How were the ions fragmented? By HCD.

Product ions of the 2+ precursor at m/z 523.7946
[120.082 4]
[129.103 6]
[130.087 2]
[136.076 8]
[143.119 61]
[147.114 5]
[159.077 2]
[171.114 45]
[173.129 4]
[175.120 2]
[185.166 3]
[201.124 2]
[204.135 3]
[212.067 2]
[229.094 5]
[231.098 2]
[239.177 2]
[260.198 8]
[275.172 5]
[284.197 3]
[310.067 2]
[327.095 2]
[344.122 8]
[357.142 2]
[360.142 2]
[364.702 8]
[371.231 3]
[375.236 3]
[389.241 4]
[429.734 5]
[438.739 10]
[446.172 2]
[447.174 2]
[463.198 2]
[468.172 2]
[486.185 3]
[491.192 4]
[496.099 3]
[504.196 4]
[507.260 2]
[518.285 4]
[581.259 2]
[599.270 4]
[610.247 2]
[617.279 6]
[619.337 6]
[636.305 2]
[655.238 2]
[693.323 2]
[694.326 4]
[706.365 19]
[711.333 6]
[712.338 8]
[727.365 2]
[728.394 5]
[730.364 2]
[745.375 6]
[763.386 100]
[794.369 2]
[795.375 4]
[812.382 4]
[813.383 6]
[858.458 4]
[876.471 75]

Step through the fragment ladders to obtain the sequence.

The precursor m/z of 523.7946 at charge 2+ translates to a neutral mass of 1045.575 Da.

y series, reading in from the C-terminus, initial value water plus a proton (19.018):
y1 147.114: +128.096 = K
y2 260.198: +113.084 = L/I
y3 389.241: +129.043 = E
y4 518.285: +129.044 = E
y5 619.337: +101.052 = T
y6 706.365: +87.028 = S
y7 763.386: +57.021 = G
y8 876.471: +113.085 = L/I
From the final y ion to the full peptide (MH+): 170.11 = possibly A + V, or G + L/I (order not shown)

Beginning at a proton (1.007), read the b ions from the N-terminus:
b2 171.114: +170.107 = possibly A + V, or G + L/I (order not shown)
b3 284.197: +113.083 = L/I

Result: <gap 170.107>LGSTEELK, incomplete where a mass is shown. L = Leu or Ile.

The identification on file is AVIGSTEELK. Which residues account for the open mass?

AV weighs 170.106, for the gap of 170.107.
Calculated mass 1045.566 Da; observed 1045.575 Da.

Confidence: confident
Peak annotations: 147.114 -> y1 | 260.198 -> y2 | 389.241 -> y3 | 518.285 -> y4 | 619.337 -> y5 | 706.365 -> y6 | 763.386 -> y7 | 876.471 -> y8 | 438.739 -> y8 2+ | 171.114 -> b2 | 284.197 -> b3 | 129.103 -> y1-H2O | 130.087 -> y1-NH3 | 371.231 -> y3-H2O | 745.375 -> y7-H2O | 858.458 -> y8-H2O | 429.734 -> y8-H2O 2+ | 143.119 -> a2 | 231.098 -> int. TE | 360.142 -> int. TEE | 447.174 -> int. STEE